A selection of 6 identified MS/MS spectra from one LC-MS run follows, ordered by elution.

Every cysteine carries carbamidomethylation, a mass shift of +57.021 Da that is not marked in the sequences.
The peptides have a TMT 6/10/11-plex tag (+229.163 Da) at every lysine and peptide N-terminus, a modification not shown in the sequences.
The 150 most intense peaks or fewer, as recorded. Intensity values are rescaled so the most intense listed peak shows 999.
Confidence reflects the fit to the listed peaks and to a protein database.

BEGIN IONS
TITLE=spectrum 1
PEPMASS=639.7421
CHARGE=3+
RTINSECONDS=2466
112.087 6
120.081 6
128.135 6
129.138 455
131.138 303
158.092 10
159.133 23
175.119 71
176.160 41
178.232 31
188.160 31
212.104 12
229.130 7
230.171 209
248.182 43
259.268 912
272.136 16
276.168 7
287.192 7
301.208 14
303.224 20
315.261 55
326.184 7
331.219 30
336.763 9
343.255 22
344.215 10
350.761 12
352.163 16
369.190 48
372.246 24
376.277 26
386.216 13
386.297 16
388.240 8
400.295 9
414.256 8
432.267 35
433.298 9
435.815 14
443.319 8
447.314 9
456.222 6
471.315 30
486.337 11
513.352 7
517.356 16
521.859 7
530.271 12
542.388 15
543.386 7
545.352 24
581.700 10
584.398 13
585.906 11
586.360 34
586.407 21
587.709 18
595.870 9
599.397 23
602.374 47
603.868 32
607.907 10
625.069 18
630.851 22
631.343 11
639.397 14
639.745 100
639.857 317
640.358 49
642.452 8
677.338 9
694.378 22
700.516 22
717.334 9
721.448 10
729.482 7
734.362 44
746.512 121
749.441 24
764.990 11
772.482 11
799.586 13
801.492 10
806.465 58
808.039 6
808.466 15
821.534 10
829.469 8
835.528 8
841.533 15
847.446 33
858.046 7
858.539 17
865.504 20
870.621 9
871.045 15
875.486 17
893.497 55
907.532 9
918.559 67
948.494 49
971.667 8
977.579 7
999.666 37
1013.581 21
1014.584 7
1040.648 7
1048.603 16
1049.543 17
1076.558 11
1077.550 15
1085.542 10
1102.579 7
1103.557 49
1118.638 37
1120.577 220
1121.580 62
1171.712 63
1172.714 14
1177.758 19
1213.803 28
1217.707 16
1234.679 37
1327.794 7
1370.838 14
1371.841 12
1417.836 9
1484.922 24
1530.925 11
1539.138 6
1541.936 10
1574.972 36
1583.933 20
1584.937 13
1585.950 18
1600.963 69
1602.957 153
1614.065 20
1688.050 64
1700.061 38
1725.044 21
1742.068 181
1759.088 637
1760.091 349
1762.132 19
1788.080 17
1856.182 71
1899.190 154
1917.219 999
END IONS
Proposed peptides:
1) LKVAEGDKITR [very likely]
PTMs: only the fixed ones | Precursor mass error: +0.9 ppm | Bonds covered: 9 of 10
Ions assigned: 112.087 immonium R-NH3, 128.135 reporter, 129.138 reporter, 131.138 reporter, 158.092 y_1-NH3, 175.119 y_1, 230.171 tag ion, 276.168 y_2, 315.261 a_1, 343.255 b_1, 350.761 b_2++, 400.295 b_3++, 435.815 b_4++, 586.360 b_7++, 639.745 precursor+++, 700.516 b_2, 729.482 y_4-NH3, 746.512 y_4, 764.990 b_8++, 799.586 b_3, 821.534 b_9++, 870.621 b_4, 918.559 y_6, 971.667 a_5, 999.666 b_5, 1118.638 y_8, 1171.712 b_7, 1172.714 b_7 M+1, 1217.707 y_9, 1574.972 y_10, 1917.219 precursor
Likely interfering peptide: TTIGFGSPNR, charge 2, m/z 639.85; its peaks: 386.216 y_3, 432.267 b_2, 530.271 y_5, 545.352 b_3, 602.374 b_4, 677.338 y_6, 734.362 y_7, 749.441 b_5, 806.465 b_6, 847.446 y_8, 893.497 b_7, 948.494 y_9

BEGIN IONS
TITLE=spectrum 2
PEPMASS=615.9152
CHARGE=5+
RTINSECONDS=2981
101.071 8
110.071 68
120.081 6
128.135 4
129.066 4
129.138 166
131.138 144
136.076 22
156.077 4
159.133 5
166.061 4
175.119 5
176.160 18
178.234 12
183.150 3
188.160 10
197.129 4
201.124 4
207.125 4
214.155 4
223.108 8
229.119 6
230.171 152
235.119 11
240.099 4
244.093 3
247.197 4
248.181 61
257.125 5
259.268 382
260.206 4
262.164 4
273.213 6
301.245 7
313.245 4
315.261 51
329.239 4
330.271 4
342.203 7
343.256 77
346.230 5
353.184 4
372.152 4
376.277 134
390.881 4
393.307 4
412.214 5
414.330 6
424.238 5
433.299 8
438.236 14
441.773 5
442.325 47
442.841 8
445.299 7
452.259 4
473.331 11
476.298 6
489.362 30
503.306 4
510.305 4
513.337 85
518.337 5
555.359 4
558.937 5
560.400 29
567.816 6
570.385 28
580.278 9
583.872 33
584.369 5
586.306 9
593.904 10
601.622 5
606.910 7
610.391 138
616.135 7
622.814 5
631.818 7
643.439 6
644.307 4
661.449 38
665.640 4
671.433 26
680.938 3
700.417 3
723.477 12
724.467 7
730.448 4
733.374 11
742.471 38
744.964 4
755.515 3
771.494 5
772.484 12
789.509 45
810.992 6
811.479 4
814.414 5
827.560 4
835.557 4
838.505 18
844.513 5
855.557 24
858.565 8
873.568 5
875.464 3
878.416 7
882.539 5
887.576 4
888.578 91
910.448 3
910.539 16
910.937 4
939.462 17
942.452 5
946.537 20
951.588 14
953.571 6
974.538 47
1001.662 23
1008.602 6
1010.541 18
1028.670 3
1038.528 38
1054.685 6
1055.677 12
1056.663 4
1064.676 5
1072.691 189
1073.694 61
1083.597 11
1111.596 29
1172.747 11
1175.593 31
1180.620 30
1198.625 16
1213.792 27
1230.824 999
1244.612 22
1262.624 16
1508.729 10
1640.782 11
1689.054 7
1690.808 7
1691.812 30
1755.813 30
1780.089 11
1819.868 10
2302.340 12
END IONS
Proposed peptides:
1) RGM[Oxidation]M[Oxidation]TTVHSYTNDQQILDLPHK [very likely]
PTMs: oxidation on M3 and oxidation on M4 | Precursor mass error: -9.3 ppm | Bonds covered: 13 of 21
Ions assigned: 101.071 immonium Q, 110.071 immonium H, 128.135 reporter, 129.138 reporter, 131.138 reporter, 136.076 immonium Y, 230.171 tag ion, 342.203 ILD internal, 372.152 DQQ internal, 376.277 y_1, 476.298 y_6++, 513.337 y_2, 610.391 y_3, 622.814 b_9-H2O++, 631.818 b_9++, 723.477 y_4, 838.505 y_5, 875.464 b_6-CH4SO, 878.416 b_13++, 939.462 b_6, 951.588 y_6, 974.538 b_7-CH4SO, 1010.541 y_15-H2O++, 1038.528 b_7, 1064.676 y_7, 1111.596 b_8-CH4SO, 1175.593 b_8, 1198.625 b_9-CH4SO, 1244.612 b_9-H2O, 1262.624 b_9, 1508.729 b_11-H2O, 1640.782 b_12, 1691.812 b_13-CH4SO, 1755.813 b_13, 1819.868 b_14-CH4SO

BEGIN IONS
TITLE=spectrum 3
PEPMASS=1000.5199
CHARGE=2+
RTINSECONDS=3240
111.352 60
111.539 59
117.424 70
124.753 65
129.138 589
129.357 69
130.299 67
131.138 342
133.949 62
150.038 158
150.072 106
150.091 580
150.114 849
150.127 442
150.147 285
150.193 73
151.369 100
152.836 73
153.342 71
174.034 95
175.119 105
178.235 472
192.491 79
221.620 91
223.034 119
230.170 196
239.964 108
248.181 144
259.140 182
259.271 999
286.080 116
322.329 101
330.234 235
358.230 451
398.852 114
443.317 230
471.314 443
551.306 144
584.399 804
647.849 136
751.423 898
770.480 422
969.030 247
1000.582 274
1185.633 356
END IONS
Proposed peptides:
1) GAILWYHDHAM[Oxidation]ALTR [very likely]
PTMs: oxidation on M11 | Precursor mass error: -2.4 ppm | Bonds covered: 6 of 14
Ions assigned: 129.138 reporter, 131.138 reporter, 175.119 y_1, 230.170 tag ion, 259.140 y_2-NH3, 330.234 a_2, 358.230 b_2, 443.317 a_3, 471.314 b_3, 584.399 b_4, 751.423 y_7-CH4SO, 770.480 b_5, 1185.633 b_8

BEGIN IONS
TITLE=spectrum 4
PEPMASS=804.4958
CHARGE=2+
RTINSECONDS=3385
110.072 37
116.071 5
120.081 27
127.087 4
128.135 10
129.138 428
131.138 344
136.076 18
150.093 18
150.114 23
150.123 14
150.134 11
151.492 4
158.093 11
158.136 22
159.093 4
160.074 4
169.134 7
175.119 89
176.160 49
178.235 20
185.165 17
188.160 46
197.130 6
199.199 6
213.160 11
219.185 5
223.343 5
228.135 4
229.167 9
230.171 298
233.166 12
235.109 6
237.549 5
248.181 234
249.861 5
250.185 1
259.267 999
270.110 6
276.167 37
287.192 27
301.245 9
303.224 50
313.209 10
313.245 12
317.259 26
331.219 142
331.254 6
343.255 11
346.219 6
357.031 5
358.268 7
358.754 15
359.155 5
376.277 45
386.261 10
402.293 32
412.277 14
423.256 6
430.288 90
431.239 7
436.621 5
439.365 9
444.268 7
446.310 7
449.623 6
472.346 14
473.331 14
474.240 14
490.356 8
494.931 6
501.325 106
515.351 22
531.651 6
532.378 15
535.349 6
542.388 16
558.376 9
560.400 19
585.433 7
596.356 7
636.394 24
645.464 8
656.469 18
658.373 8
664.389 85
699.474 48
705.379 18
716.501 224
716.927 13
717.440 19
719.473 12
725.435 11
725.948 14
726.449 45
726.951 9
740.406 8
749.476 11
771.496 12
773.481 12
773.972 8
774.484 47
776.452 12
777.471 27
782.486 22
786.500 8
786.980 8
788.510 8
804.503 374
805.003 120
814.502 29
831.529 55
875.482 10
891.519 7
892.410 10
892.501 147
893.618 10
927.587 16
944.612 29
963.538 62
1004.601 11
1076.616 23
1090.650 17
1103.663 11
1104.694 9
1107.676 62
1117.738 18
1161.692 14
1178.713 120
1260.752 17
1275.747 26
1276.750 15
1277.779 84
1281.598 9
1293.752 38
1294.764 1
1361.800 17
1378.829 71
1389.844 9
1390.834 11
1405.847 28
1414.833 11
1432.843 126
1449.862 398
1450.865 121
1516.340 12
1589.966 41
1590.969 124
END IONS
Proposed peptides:
1) TVAYIDAIKR [near certain]
PTMs: only the fixed ones | Precursor mass error: -2.6 ppm | Bonds covered: 9 of 9
Ions assigned: 128.135 reporter, 129.138 reporter, 131.138 reporter, 136.076 immonium Y, 158.093 y_1-NH3, 175.119 y_1, 230.171 tag ion, 303.224 a_1, 331.219 b_1, 402.293 a_2, 412.277 b_2-H2O, 430.288 b_2, 473.331 a_3, 501.325 b_3, 515.351 y_2-NH3, 532.378 y_2, 542.388 AIK internal, 636.394 a_4, 645.464 y_3, 664.389 b_4, 699.474 y_4-NH3, 716.501 y_4, 717.440 b_9++, 749.476 a_5, 777.471 b_5, 804.503 precursor++, 805.003 precursor++ M+1, 814.502 y_5-NH3, 831.529 y_5, 892.501 b_6, 927.587 y_6-NH3, 944.612 y_6, 963.538 b_7, 1076.616 b_8, 1090.650 y_7-NH3, 1107.676 y_7, 1161.692 y_8-NH3, 1178.713 y_8, 1260.752 y_9-NH3, 1277.779 y_9

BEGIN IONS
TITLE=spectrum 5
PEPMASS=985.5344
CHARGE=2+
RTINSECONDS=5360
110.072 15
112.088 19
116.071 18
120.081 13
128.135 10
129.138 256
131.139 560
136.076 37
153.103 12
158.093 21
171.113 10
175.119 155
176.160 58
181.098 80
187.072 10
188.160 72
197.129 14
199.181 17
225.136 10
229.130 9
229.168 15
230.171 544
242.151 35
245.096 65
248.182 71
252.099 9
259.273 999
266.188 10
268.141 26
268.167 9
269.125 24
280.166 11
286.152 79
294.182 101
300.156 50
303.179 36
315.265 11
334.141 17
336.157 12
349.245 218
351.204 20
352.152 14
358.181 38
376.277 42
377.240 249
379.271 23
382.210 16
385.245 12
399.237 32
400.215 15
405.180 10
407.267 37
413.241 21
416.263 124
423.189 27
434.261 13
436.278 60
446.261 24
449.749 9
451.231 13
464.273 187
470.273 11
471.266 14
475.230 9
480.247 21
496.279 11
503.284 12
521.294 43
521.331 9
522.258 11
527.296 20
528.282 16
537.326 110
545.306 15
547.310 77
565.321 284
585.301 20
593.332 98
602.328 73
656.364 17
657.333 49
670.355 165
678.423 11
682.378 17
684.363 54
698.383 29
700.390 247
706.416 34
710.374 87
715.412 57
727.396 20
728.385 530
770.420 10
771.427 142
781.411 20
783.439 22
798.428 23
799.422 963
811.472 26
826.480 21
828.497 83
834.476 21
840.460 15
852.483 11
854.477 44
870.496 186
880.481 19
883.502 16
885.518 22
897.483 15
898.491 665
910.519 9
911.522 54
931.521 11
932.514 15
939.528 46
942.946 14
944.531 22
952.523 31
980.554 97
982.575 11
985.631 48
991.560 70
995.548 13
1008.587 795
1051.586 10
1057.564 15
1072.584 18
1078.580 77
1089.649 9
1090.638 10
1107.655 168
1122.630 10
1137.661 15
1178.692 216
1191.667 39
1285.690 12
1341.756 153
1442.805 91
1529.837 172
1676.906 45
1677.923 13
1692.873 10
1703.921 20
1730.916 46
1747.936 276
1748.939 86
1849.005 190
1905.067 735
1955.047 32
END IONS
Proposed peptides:
1) FSTYAVPM[Oxidation]IIGEIQR [near certain]
PTMs: oxidation on M8 | Precursor mass error: -0.2 ppm | Bonds covered: 14 of 14
Ions assigned: 112.088 immonium R-NH3, 120.081 immonium F, 128.135 reporter, 129.138 reporter, 131.139 reporter, 136.076 immonium Y, 158.093 y_1-NH3, 175.119 y_1, 230.171 tag ion, 268.167 AVP internal, 286.152 y_2-NH3, 300.156 IGE internal, 303.179 y_2, 334.141 STY-H2O internal, 336.157 TYA internal, 349.245 a_1, 352.152 STY internal, 358.181 PM[Oxidation]I internal, 377.240 b_1, 399.237 y_3-NH3, 413.241 IIGE internal, 416.263 y_3, 423.189 STYA internal, 436.278 a_2, 446.261 b_2-H2O, 464.273 b_2, 471.266 PM[Oxidation]II internal, 527.296 y_4-H2O, 528.282 y_4-NH3, 537.326 a_3, 545.306 y_4, 547.310 b_3-H2O, 565.321 b_3, 585.301 y_5-NH3, 602.328 y_5, 657.333 PM[Oxidation]IIGE internal, 698.383 y_6-NH3, 700.390 a_4, 710.374 b_4-H2O, 715.412 y_6, 728.385 b_4, 771.427 a_5, 781.411 b_5-H2O, 799.422 b_5, 811.472 y_7-NH3, 828.497 y_7, 870.496 a_6, 880.481 b_6-H2O, 898.491 b_6, 995.548 b_7, 1008.587 y_9-CH4SO, 1072.584 y_9, 1078.580 b_8-CH4SO, 1107.655 y_10-CH4SO, 1178.692 y_11-CH4SO, 1191.667 b_9-CH4SO, 1341.756 y_12-CH4SO, 1442.805 y_13-CH4SO, 1529.837 y_14-CH4SO

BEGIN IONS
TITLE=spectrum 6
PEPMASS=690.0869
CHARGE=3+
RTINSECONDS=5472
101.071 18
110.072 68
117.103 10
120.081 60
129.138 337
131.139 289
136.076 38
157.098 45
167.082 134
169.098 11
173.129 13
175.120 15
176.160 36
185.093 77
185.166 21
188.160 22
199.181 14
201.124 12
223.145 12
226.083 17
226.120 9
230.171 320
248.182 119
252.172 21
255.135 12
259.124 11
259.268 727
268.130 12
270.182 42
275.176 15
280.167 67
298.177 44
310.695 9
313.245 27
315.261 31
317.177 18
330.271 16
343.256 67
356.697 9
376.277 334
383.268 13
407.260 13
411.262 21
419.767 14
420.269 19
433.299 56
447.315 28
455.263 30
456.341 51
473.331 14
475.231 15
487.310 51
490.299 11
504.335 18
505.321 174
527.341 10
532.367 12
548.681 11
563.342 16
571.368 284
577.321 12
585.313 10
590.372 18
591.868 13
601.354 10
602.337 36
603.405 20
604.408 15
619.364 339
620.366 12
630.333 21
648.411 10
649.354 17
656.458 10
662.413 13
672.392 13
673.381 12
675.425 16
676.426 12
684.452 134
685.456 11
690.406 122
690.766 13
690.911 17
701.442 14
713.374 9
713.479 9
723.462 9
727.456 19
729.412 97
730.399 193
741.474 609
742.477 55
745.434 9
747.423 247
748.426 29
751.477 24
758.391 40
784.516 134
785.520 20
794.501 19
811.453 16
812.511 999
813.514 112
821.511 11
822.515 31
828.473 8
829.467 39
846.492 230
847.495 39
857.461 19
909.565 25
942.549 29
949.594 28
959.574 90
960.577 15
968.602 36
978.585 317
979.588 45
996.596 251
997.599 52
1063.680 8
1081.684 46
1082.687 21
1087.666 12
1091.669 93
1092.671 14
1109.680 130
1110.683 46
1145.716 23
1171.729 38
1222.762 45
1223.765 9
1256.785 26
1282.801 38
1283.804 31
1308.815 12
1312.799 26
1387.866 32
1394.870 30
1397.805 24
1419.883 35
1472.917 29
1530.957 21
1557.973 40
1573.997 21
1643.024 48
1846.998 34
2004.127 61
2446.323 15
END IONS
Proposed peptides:
1) LLDLGAPSIIVQNEK [near certain]
PTMs: only the fixed ones | Precursor mass error: +2.1 ppm | Bonds covered: 14 of 14
Ions assigned: 101.071 immonium Q, 129.138 reporter, 131.139 reporter, 157.098 PS-CO internal, 167.082 PS-H2O internal, 169.098 AP internal, 173.129 SI-CO internal, 185.093 PS internal, 201.124 SI internal, 226.120 GAP internal, 230.171 tag ion, 280.167 PSI-H2O internal, 298.177 PSI internal, 315.261 a_1, 343.256 b_1, 376.277 y_1, 411.262 PSII internal, 455.263 IVQN internal, 456.341 b_2, 487.310 y_2-H2O, 505.321 y_2, 571.368 b_3, 601.354 y_3-H2O, 602.337 y_3-NH3, 619.364 y_3, 620.366 y_3 M+1, 656.458 a_4, 684.452 b_4, 685.456 b_4 M+1, 713.479 a_5, 723.462 b_5-H2O, 729.412 y_4-H2O, 730.399 y_4-NH3, 741.474 b_5, 742.477 b_5 M+1, 747.423 y_4, 748.426 y_4 M+1, 784.516 a_6, 785.520 a_6 M+1, 794.501 b_6-H2O, 812.511 b_6, 813.514 b_6 M+1, 829.467 y_5-NH3, 846.492 y_5, 847.495 y_5 M+1, 909.565 b_7, 942.549 y_6-NH3, 959.574 y_6, 960.577 y_6 M+1, 968.602 a_8, 978.585 b_8-H2O, 979.588 b_8-H2O M+1, 996.596 b_8, 997.599 b_8 M+1, 1081.684 a_9, 1082.687 a_9 M+1, 1091.669 b_9-H2O, 1092.671 b_9-H2O M+1, 1109.680 b_9, 1110.683 b_9 M+1, 1222.762 b_10, 1223.765 b_10 M+1

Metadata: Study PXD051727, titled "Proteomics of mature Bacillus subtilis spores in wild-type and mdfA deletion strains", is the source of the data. The sample comes from Bacillus subtilis PY79. The sample: strain: PY79; material: mature spores; extract: high pH reversed-phase peptide fraction; fraction: 6. Digestion enzyme: trypsin. Instrument = Orbitrap Fusion.